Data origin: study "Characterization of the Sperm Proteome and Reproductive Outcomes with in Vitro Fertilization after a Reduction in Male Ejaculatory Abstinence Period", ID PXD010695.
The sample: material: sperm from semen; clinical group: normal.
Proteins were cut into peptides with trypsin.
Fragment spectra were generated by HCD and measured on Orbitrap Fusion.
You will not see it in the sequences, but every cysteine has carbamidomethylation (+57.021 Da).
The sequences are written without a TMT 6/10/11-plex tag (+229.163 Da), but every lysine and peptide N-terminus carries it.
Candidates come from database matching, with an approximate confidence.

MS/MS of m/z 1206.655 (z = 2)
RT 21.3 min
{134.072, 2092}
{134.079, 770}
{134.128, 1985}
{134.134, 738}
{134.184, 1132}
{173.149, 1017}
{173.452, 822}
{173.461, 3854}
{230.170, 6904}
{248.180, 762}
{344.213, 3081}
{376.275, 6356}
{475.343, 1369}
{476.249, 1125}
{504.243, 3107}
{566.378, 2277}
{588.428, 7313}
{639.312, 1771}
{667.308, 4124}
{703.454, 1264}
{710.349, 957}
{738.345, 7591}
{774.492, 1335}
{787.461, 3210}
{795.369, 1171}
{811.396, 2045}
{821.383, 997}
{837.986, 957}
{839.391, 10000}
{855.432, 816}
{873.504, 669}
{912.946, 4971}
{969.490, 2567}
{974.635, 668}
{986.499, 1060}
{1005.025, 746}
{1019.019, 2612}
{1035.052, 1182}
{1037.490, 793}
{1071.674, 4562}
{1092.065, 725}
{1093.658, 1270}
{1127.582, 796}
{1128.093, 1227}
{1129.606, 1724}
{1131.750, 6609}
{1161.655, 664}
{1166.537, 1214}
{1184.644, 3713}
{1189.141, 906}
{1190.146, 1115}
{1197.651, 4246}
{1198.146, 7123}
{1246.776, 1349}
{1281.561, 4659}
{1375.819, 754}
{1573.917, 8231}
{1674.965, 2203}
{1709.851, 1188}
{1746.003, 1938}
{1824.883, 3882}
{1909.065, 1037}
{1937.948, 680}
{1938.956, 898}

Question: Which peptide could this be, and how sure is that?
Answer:
* NCYATPTEDKADLVK: 99%

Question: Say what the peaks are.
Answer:
| m/z | ion |
|---|---|
| 230.170 | tag ion |
| 344.213 | b1 |
| 376.275 | y1 |
| 475.343 | y2 |
| 476.249 | a2 |
| 504.243 | b2 |
| 588.428 | y3 |
| 639.312 | a3 |
| 667.308 | b3 |
| 703.454 | y4 |
| 710.349 | a4 |
| 738.345 | b4 |
| 774.492 | y5 |
| 787.461 | y10 2+ |
| 811.396 | b10-NH3 2+ |
| 821.383 | b5-H2O |
| 837.986 | y11 2+ |
| 839.391 | b5 |
| 855.432 | b11 2+ |
| 873.504 | y12 2+ |
| 912.946 | b12 2+ |
| 969.490 | b13 2+ |
| 1019.019 | b14 2+ |
| 1035.052 | y14 2+ |
| 1037.490 | b7 |
| 1131.750 | y6 |
| 1166.537 | b8 |
| 1197.651 | parent-H2O 2+ |
| 1198.146 | parent-NH3 2+ |
| 1246.776 | y7 |
| 1281.561 | b9 |
| 1375.819 | y8 |
| 1573.917 | y10 |
| 1674.965 | y11 |
| 1709.851 | b11 |
| 1746.003 | y12 |
| 1824.883 | b12 |
| 1909.065 | y13 |

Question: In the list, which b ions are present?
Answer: b1, b2, b3, b4, b5, b7, b8, b9, b11, b12, b13 and b14.

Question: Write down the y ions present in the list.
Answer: y1, y2, y3, y4, y5, y6, y7, y8, y10, y11, y12, y13 and y14.

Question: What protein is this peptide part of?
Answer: Pancreatic secretory granule membrane major glycoprotein GP2 (GP2, P55259), residues 400 to 414.